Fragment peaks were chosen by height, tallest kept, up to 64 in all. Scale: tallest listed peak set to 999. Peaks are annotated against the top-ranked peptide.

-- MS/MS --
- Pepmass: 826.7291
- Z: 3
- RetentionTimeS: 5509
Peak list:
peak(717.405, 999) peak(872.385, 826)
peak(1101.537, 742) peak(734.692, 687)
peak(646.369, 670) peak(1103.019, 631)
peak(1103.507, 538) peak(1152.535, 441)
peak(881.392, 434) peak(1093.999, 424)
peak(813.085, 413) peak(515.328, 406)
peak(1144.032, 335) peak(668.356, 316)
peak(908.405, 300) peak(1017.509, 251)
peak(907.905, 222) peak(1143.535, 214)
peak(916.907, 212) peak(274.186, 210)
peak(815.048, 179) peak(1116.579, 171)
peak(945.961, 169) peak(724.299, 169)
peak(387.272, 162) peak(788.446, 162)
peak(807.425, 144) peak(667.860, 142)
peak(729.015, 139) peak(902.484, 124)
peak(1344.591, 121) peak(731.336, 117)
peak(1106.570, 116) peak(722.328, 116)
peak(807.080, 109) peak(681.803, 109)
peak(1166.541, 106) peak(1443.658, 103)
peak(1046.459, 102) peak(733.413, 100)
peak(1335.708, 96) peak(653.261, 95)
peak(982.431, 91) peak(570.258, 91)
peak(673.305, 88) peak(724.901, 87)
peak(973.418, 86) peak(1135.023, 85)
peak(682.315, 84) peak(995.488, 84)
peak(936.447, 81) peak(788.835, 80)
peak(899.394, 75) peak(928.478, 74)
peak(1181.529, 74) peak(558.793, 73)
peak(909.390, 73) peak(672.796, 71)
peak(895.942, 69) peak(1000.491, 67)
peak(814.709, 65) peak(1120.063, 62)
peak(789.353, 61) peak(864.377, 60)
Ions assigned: y2 at 274.186, y3 at 387.272, y4 at 515.328, y5 at 646.369, y6 at 717.405, y7 at 788.446, y8 at 902.484, y9 at 1017.509, y10 at 1116.579, y10²⁺ at 558.793, y16²⁺ at 945.961, y17²⁺ at 995.488, y19²⁺ at 1101.537, y19³⁺ at 734.692, b11²⁺ at 681.803, b12²⁺ at 731.336, b15²⁺ at 881.392, b16²⁺ at 916.907, b17²⁺ at 982.431, b18²⁺ at 1046.459, b20²⁺ at 1152.535, y9-NH3 at 1000.491, b5-H2O at 570.258, b10-H2O at 1181.529, b11-H2O at 1344.591, b11-H2O²⁺ at 672.796, b12-H2O at 1443.658, b12-H2O²⁺ at 722.328, b15-H2O²⁺ at 872.385, b16-H2O²⁺ at 907.905, b16-NH3²⁺ at 908.405, b17-H2O²⁺ at 973.418, b19-H2O²⁺ at 1093.999, b20-H2O²⁺ at 1143.535, b20-NH3²⁺ at 1144.032
Putative IDs:
- EFPDVTLEHMYVDNAAMQLVR | 99%
Modifications: none
Formula: C109H168N28O34S2
Monoisotopic mass: 2477.1719 Da
Mass error: -2.6 ppm
Share of listed intensity explained: 69%
Bonds covered: 13 of 20
Precursor neutral mass: 2477.165 Da
Residues the ladder does not order: E1-F2, P3-D4, T6-Y11

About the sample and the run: Protease used: trypsin. The measurements used LTQ Orbitrap Velos as the mass spectrometer and CID for fragmentation.